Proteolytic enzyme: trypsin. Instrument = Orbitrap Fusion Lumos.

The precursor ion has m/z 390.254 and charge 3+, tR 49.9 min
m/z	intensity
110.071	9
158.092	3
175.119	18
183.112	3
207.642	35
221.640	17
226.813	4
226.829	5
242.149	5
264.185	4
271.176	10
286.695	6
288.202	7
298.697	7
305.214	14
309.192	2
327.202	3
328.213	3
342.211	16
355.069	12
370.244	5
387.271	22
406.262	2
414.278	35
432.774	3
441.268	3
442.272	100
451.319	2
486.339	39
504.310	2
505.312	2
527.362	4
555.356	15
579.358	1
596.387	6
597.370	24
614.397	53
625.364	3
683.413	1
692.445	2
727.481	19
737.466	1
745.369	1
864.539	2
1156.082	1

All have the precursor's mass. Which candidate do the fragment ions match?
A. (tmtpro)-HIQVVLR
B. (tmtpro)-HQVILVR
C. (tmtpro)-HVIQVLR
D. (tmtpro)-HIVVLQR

Choice A, (tmtpro)-HIQVVLR.

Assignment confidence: very strong, 99%
Peak identities:
| m/z | ion |
|---|---|
| 110.07 | immonium H |
| 158.09 | y1-NH3 |
| 175.12 | y1 |
| 221.64 | b1^2+ |
| 242.15 | int IQ |
| 271.18 | y2-NH3 |
| 288.20 | y2 |
| 305.21 | whole tag |
| 327.20 | int QVV |
| 342.21 | b3^2+ |
| 370.24 | y3-NH3 |
| 387.27 | y3 |
| 414.28 | a1 |
| 442.27 | b1 |
| 486.34 | y4 |
| 527.36 | a2 |
| 555.36 | b2 |
| 597.37 | y5-NH3 |
| 614.40 | y5 |
| 683.41 | b3 |
| 727.48 | y6 |